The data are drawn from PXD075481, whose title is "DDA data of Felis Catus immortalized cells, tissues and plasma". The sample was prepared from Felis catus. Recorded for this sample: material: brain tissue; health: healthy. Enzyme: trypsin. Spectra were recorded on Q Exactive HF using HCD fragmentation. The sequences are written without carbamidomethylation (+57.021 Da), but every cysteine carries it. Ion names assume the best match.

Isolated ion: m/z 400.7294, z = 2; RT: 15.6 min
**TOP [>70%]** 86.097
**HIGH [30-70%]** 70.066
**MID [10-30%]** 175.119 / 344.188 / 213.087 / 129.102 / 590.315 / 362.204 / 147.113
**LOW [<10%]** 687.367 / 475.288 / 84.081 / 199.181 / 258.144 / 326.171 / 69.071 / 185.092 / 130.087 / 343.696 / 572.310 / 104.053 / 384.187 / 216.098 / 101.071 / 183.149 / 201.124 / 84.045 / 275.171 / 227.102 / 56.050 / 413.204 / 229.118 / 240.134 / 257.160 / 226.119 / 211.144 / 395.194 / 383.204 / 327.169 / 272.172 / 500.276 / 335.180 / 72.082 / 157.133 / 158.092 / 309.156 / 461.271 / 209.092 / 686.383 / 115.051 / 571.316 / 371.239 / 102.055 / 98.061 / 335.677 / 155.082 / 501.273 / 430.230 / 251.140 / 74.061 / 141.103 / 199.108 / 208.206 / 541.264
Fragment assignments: {"147.113": "y1", "275.171": "y2", "362.204": "y3", "475.288": "y4", "590.315": "y5", "687.367": "y6", "344.188": "y6²⁺", "211.144": "b2", "326.171": "b3", "129.102": "y1-H2O", "130.087": "y1-NH3", "257.160": "y2-H2O", "258.144": "y2-NH3", "572.310": "y5-H2O", "335.180": "y6-H2O²⁺", "335.677": "y6-NH3²⁺", "183.149": "a2", "185.092": "internal PD-CO", "201.124": "internal IS", "213.087": "internal PD", "216.098": "internal SQ", "229.118": "internal DI", "413.204": "internal PDIS", "541.264": "internal PDISQ", "70.066": "immonium P", "84.045": "immonium Q-NH3", "84.081": "immonium K-NH3", "86.097": "immonium L/I", "101.071": "immonium Q"}
Potential peptides:
- IPDISQK, probability 99%
Modifications: none; Error: +0.3 ppm; Cleavages seen: 6 of 6; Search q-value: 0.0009; Measured neutral mass: 799.444 Da; Stretches of unproven order: none